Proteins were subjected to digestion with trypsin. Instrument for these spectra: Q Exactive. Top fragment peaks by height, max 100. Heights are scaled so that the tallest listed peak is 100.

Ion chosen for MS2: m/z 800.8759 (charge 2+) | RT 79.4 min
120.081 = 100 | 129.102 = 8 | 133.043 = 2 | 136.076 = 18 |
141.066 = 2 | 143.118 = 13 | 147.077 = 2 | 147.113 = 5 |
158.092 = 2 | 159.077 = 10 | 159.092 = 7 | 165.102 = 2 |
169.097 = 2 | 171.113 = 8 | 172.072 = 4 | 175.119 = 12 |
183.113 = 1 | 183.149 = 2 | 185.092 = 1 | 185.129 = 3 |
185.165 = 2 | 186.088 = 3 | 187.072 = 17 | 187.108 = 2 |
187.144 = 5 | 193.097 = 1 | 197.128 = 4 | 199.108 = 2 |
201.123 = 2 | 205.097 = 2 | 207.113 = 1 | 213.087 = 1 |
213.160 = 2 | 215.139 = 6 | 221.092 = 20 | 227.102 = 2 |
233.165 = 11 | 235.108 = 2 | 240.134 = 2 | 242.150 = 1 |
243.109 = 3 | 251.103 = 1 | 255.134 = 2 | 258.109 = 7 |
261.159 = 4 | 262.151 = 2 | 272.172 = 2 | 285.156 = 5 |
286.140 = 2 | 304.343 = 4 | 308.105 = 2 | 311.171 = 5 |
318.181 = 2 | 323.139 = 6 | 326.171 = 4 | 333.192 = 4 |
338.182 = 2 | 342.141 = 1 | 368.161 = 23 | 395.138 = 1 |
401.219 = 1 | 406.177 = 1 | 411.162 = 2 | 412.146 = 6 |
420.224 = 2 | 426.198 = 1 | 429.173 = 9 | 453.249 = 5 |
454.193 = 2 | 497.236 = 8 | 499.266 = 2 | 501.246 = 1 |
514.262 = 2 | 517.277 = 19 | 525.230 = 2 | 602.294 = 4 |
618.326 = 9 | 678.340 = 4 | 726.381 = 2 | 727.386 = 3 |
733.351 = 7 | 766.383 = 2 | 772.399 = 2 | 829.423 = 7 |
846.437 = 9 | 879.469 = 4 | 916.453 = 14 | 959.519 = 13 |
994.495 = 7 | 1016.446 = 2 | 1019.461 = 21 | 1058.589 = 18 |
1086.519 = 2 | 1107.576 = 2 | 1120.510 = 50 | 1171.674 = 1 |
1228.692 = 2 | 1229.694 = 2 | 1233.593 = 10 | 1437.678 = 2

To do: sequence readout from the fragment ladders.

The neutral mass is 1599.737 Da for the 2+ precursor at m/z 800.8759.

y ions in order from the C-terminus, measured from water plus a proton (19.018):
y1 175.119: +156.101 = R
y2 338.182: +163.063 = Y
y3 501.246: +163.064 = Y
y4 602.294: +101.048 = T
y6 772.399: +170.105 = possibly A + V, or G + L/I (order not shown)
y7 829.423: +57.024 = G
y8 916.453: +87.030 = S
y9 1019.461: +103.008 = C
y10 1120.510: +101.049 = T
y11 1233.593: +113.083 = L/I
y13 1437.678: +204.085 = possibly F + G (order not shown)
Step from the final y ion to the whole peptide (MH+): 163.07 = Y

Here is the b series, read from the N-terminus and starting from a proton (1.007):
b2 221.092: +220.085 = possibly G + Y (order not shown)
b3 368.161: +147.069 = F

Between the cleavages of b 221.092 and y 1437.678, by the precursor mass: 57.02 = G

So far the sequence reads YGFLTCSG(170.105 Da)TYYR, with masses in place of the unread parts. Leu and Ile weigh the same, so both are written L.

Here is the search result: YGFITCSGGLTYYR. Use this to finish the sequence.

GL accounts for the 170.105 gap (calc. 170.106).
Its calculated mass is 1599.739 Da, and the precursor gives 1599.737.

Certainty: very high, 99%
Peak identities:
175.119,y1+ +R
338.182,y2+ +Y
501.246,y3+ +Y
602.294,y4+ +T
772.399,y6+ +GL
829.423,y7+ +G
916.453,y8+ +S
1019.461,y9+ +C
1120.510,y10+ +T
1233.593,y11+ +I
1437.678,y13+ +GF
221.092,b2+ +YG
368.161,b3+ +F
158.092,y1-NH3+
193.097,a2+
143.118,int(GL-CO)
171.113,int(GL)
187.144,int(IT-CO)
197.128,int(IT-H2O)
205.097,int(GF)
215.139,int(IT)
233.165,int(FI-CO)
261.159,int(FI)
318.181,int(GFI)
120.081,imm. F
136.076,imm. Y